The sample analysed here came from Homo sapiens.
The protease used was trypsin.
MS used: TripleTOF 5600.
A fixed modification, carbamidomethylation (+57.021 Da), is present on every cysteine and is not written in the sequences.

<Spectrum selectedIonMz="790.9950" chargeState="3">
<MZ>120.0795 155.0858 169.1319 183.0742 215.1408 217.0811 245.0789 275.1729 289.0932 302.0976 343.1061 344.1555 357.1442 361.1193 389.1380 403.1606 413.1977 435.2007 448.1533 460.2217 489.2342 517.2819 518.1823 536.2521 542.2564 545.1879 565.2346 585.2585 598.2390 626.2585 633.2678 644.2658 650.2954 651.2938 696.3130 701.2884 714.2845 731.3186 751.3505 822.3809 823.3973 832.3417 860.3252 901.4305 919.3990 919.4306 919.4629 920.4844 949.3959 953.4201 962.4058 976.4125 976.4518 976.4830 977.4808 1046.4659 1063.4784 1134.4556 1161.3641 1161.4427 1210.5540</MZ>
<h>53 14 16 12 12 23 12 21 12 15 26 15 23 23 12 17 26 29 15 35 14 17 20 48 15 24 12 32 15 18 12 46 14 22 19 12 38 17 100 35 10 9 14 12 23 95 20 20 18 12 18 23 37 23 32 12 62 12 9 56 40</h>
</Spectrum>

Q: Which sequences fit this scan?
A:
1. EACSPVSEGDEFSGPATNTCGAK [almost certain, 99%]

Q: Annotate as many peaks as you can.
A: 751.3505: y7, 919.4306: y9, 1063.4784: y11, 1161.4427: b11, 120.0795: F immonium, 536.2521: y5, 644.2658: b6, 1210.5540: y12, 976.4518: y10, 460.2217: y9^2, 822.3809: y8, 585.2585: internal-PVSEGD, 435.2007: y4, 343.1061: b3-H2O, 217.0811: internal-SE, 361.1193: b3, 275.1729: y3, 626.2585: b6-H2O, 302.0976: internal-EGD, 448.1533: b4, 650.2954: y6, 1046.4659: y11-NH3, 245.0789: internal-DE, 633.2678: y6-NH3, 901.4305: y9-H2O, 183.0742: b2-H2O, 953.4201: y19-H2O^2